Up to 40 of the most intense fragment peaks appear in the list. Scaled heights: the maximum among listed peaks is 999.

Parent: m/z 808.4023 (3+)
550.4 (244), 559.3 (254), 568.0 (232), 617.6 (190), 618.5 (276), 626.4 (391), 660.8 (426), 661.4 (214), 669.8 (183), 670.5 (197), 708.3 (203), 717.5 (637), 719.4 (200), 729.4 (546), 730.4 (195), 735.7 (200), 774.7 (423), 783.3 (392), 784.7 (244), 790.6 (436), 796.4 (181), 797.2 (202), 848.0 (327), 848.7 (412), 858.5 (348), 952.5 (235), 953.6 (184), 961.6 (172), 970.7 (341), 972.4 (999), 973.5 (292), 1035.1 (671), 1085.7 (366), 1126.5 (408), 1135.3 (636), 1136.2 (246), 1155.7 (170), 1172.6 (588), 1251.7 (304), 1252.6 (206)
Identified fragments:
mz,ion
729.4,y7
858.5,y8
972.4,y9
1172.6,y11
952.5,b8
1251.7,b11
626.4,b11++
669.8,b12++
783.3,b14++
848.0,b15++
970.7,b18++
1035.1,b19++
1135.3,b21++
717.5,b13-H2O++
961.6,b18-H2O++
1085.7,b20++ or y10
730.4,y7 isotope
973.5,y9 isotope
1252.6,b11 isotope
Call: SLDK[Label:13C(6)15N(2)]ENQESLVSLNEGGMETVK[Label:13C(6)15N(2)]
Probability: 90%
Other possibilities: nothing close
Molecular formula: C87[13C]12H167N23[15N]4O40S; Calculated monoisotopic mass: 2422.1868 Da; Error: -0.7 ppm; Intensity explained: 59%; Bonds covered: 9 of 21; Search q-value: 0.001; Precursor neutral mass: 2422.185 Da; Order taken from the database: S1-E8, S9-V11, G16-M18, T20-V21

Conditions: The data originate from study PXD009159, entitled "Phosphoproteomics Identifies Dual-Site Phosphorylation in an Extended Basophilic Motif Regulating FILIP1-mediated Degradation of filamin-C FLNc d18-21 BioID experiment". Species sampled: Mus musculus. Conditions of this sample: strain: C2; material: myotubes; treatment: electrical pulse stimulation 4 h; time: differentiation day 4; extract: streptavidin pull-down of biotinylated proteins; mixed conditions: BirA* control, BirA*-FLNc d18-21 with biotin, BirA*-FLNc d18-21 without biotin. For digestion, trypsin was used. Tandem mass spectra were obtained on LTQ Orbitrap Elite. Low-resolution MS/MS; allow 0.5 m/z on fragment masses.